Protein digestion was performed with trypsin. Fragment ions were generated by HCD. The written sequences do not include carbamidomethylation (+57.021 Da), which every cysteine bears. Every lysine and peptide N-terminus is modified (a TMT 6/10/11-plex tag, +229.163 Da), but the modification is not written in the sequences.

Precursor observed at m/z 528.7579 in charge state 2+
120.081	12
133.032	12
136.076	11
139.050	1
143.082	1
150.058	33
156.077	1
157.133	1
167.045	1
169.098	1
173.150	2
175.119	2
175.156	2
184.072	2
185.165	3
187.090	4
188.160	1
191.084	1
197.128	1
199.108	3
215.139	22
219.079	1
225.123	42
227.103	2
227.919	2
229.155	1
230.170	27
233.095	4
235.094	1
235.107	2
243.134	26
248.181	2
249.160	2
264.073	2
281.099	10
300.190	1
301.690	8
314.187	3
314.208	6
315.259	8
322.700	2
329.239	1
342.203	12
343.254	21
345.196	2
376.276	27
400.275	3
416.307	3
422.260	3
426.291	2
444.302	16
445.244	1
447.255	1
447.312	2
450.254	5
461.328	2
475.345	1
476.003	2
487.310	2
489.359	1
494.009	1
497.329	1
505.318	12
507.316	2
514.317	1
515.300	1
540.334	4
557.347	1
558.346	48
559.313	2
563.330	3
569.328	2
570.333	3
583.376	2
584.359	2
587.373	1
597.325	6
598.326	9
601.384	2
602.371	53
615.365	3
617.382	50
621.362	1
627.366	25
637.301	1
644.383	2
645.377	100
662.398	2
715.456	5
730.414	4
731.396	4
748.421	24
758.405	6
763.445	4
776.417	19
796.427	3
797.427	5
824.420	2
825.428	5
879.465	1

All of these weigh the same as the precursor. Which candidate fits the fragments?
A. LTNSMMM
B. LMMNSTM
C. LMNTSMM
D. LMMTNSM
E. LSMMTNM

A, i.e. LTNSMMM. Counting the matched b and y ions gives 7 for A, 2 for B, 4 for C, 2 for D and 2 for E.

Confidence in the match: near certain
Fragment annotation: {"y1+": 150.058, "tag ion": 230.170, "y2+": 281.099, "a1+": 315.259, "b1+": 343.254, "a2+": 416.307, "b2-H2O+": 426.291, "b2+": 444.302, "b3-H2O+": 540.334, "b3+": 558.346, "a4+": 617.382, "b4-H2O+": 627.366, "b4+": 645.377, "a5+": 748.421, "b5-H2O+": 758.405, "b5+": 776.417}